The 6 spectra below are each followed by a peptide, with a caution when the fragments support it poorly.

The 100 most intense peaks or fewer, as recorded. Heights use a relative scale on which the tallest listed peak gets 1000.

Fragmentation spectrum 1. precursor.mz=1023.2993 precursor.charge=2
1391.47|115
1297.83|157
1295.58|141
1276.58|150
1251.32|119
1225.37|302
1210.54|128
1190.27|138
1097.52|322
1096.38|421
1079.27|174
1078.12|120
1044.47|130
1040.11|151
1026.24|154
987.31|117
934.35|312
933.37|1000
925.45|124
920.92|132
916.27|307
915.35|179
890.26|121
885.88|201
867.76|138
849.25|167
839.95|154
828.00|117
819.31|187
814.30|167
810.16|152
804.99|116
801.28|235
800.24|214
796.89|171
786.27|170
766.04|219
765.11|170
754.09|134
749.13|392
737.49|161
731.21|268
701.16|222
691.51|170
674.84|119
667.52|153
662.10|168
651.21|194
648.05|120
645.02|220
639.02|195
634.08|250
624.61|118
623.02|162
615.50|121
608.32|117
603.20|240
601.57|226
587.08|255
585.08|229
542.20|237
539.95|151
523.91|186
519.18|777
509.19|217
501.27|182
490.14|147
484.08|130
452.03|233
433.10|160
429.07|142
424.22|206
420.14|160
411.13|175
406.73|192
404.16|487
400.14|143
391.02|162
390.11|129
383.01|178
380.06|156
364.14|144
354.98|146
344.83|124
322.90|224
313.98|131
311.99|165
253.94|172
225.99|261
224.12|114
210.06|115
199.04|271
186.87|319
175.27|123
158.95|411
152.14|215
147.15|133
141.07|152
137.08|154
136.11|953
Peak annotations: y1 +K (147.15), y3 +RT (404.16), y4 +D (519.18), y5 +D (634.08), y6 +D (749.13), y7 +S(+79.97) (916.27), b2 +DA (186.87), y6-18 (731.21), y8-98 (933.37), y9-98 (1096.38), y10-98 (1225.37), b7-98 (754.09), a2 (158.95), immonium Y (136.11), y8-98+i (934.35), y9-98+i (1097.52)
Best match: DAS(+79.97)S(+79.97)DSEYDS(+79.97)DDDRTK
Match probability: 0.40
Also possible: DASS(+79.97)DS(+79.97)EYDS(+79.97)DDDRTK (0.30); DAS(+79.97)SDS(+79.97)EYDS(+79.97)DDDRTK (0.30)
The site of the modification is ambiguous.
Protein: Eukaryotic translation initiation factor 5B (Eif5b, Q05D44) | Taxon: Mus musculus

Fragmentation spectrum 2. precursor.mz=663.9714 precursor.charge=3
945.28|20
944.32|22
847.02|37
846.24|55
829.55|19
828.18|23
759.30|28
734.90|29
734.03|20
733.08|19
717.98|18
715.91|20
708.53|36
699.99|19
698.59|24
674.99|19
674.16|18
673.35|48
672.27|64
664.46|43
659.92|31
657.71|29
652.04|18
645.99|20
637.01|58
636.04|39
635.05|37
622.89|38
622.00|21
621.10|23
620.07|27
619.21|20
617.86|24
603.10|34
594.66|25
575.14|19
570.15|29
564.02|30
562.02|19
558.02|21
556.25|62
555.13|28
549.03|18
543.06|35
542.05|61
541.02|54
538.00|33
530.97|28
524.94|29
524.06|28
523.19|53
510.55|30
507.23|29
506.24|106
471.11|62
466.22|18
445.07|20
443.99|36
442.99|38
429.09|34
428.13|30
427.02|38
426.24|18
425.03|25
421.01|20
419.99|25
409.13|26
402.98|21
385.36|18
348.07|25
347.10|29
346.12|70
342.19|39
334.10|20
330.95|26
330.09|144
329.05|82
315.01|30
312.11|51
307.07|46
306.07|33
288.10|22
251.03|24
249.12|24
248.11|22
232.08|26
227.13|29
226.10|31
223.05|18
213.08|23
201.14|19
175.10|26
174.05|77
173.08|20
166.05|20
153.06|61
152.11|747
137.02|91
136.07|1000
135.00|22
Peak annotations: y2 +HR (312.11), y3 +P (409.13), y4 +P (506.24), y8 (944.32), y7-98 (759.30), immonium Y (136.07), y4+i (507.23)
Best match: ISYIPDEEVSSPS(+79.97)PPHR
Match probability: 0.98
Modified residues: phosphorylation on S13 | Protein: Insulin-like growth factor 2 mRNA-binding protein 2 (Igf2bp2, Q5SF07) | Taxon: Mus musculus | Order not fixed by the main ion series: I1-V9, S10-S13, H16-R17

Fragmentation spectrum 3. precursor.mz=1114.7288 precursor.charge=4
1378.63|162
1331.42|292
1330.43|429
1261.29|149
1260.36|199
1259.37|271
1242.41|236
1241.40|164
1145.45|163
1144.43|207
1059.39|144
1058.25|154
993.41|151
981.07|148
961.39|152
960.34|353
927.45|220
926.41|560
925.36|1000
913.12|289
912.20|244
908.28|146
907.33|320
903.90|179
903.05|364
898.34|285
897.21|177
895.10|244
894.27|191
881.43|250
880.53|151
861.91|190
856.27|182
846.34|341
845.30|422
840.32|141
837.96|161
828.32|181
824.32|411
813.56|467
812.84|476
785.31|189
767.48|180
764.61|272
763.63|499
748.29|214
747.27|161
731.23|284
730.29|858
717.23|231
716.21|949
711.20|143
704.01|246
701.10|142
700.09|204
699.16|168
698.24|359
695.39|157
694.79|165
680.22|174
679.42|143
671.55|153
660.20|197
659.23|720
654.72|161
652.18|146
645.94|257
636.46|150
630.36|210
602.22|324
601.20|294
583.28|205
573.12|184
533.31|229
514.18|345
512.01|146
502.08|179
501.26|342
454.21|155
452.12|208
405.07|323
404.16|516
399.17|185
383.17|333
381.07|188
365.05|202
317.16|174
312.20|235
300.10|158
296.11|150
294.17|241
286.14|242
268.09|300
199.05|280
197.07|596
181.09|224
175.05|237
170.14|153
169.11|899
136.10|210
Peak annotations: y1 +R (175.05), y3 +AA (317.16), y4 +S (404.16), y5 +E (533.31), y6 +S(+79.97) (700.09), y8 +AG (828.32), y10 +DD (1058.25), y14^2 (763.63), y15^2 +V (813.56), y16^2 +P (861.91), b4 (501.26), b6 +PP (695.39), b7 +E (824.32), b8 +T (925.36), b13^2 (704.01), b14^2 +S (747.27), y6-98 (602.22), y7-98 (659.23), y8-98 (730.29), y9-98 (845.30), y12-98 (1242.41), b2-17 (199.05), b8-18 (907.33), y3-17 or b5^2 (300.10), y10-98 or b18^2 (960.34), y7-98+i (660.20), y8-98+i (731.23), b8-18+i (908.28), b8+i (926.41)
Best match: SQERPPETPPTSVSESLPTLSDSDPVPVADS(+79.97)DDDAGS(+79.97)ESAAR
Match probability: 0.50
Also possible: SQERPPETPPTSVSES(+79.97)LPTLSDSDPVPVADSDDDAGS(+79.97)ESAAR (0.15); SQERPPETPPTSVS(+79.97)ESLPTLSDSDPVPVADSDDDAGS(+79.97)ESAAR (0.10); SQERPPETPPTS(+79.97)VSESLPTLSDSDPVPVADSDDDAGS(+79.97)ESAAR (0.10)
The site of the modification is ambiguous.
Protein: Microtubule-associated protein 1S (Map1s, Q8C052) | Taxon: Mus musculus

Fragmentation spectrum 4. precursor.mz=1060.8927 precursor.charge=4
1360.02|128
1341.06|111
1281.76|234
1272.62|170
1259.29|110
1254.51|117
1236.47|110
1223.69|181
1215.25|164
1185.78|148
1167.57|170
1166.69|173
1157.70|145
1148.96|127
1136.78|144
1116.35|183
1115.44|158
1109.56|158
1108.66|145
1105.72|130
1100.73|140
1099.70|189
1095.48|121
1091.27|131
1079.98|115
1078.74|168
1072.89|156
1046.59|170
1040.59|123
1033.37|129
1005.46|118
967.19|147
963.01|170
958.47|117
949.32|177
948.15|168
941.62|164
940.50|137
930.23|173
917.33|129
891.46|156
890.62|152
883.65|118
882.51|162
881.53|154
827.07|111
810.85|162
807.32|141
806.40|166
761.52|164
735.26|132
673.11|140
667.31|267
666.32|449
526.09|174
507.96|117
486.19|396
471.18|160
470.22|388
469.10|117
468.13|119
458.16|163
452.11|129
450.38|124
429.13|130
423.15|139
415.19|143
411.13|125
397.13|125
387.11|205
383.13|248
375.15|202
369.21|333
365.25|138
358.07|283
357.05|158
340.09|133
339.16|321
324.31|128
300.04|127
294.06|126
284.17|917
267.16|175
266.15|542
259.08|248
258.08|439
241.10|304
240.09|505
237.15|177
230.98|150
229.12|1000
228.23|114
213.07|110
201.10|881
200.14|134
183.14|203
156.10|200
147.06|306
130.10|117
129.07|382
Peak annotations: y1 +K (147.06), y2 +H (284.17), y3 +V (383.13), y4 +S (470.22), y6 +PV (666.32), b2 +VE (229.12), b3 +E (358.07), b4 +Q (486.19), y1-18 (129.07), y2-18 (266.15), y8-98 (806.40), y22-98^2 (1272.62), b4-18 (468.13), a2 (201.10), a4 (458.16), y4+i (471.18)
Best match: VEEQVEDS(+79.97)DDEEDDDS(+79.97)HDDEEERESTIAS(+79.97)PVSVHK
Match probability: 0.95
Modified residues: phosphorylation on S8, phosphorylation on S16 and phosphorylation on S29 | Protein: RNA-binding protein 28 (Rbm28, Q8CGC6) | Taxon: Mus musculus | Order not fixed by the main ion series: V1-E2, V5-S29, P30-V31

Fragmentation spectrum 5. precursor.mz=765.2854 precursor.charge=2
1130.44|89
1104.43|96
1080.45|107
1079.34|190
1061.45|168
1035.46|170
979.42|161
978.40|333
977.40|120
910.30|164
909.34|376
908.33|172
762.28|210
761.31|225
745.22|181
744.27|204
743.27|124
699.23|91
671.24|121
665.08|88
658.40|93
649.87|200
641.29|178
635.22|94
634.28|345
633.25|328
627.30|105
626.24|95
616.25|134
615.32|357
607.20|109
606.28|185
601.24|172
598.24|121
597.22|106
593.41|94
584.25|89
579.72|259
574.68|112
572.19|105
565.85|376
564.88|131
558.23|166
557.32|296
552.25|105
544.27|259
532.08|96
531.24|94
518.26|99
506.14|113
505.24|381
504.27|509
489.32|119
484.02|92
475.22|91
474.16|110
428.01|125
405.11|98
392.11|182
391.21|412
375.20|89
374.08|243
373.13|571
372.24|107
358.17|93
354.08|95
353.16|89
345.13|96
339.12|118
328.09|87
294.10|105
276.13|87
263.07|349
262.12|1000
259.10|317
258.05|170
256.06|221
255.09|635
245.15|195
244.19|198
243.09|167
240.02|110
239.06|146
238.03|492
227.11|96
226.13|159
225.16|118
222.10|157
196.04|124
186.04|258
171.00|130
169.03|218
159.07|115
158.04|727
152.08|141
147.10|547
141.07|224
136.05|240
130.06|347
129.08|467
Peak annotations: nothing assigned
Best match: no confident match

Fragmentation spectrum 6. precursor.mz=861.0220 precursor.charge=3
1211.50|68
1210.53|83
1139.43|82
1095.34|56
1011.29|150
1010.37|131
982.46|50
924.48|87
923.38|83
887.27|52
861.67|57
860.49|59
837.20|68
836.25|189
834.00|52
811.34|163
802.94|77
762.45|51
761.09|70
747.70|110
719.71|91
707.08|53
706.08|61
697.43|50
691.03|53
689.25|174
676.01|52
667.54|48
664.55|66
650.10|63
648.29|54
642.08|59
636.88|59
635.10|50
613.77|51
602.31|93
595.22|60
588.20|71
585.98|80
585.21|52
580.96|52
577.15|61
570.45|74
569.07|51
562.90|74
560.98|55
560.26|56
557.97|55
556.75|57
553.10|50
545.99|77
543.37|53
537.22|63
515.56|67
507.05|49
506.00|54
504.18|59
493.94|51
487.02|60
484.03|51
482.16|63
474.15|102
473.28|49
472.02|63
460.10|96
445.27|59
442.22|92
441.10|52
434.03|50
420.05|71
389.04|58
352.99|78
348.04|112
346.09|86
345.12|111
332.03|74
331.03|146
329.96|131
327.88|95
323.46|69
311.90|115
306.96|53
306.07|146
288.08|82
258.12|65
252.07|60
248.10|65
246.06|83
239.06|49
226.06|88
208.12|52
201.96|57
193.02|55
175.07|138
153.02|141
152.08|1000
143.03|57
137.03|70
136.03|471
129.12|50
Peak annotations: y1 +R (175.07), y2 +A (246.06), y3 +V (345.12), y4 +E (474.15), y5 +Q (602.31), y6 +S (689.25), y7 +F (836.25), y8 +S (923.38), y9 +S (1010.37), y10 +E (1139.43), y11 +A (1210.53), b2 +AA (143.03), b3 +D (258.12), b5 +S(+79.97)Q (553.10), y5-17 (585.21), b6-98 (569.07), y7+i (837.20), y11+i (1211.50)
Best match: AADS(+79.97)QNSGEGNTSAAESSFSQEVAR isolated at M+1
Match probability: 0.55
Also possible: AADSQNS(+79.97)GEGNTSAAESSFSQEVAR isolated at M+1 (0.30); AADSQNSGEGNTS(+79.97)AAESSFSQEVAR isolated at M+1 (0.10)
The site of the modification is ambiguous.
Protein: Nucleoprotein TPR (Tpr, F6ZDS4) | Taxon: Mus musculus

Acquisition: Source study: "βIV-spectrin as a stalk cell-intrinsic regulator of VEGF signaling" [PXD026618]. Origin (species): Mus musculus. Acquisition was done on Orbitrap Fusion Lumos. The fragment scans are low resolution (about ±0.5 m/z).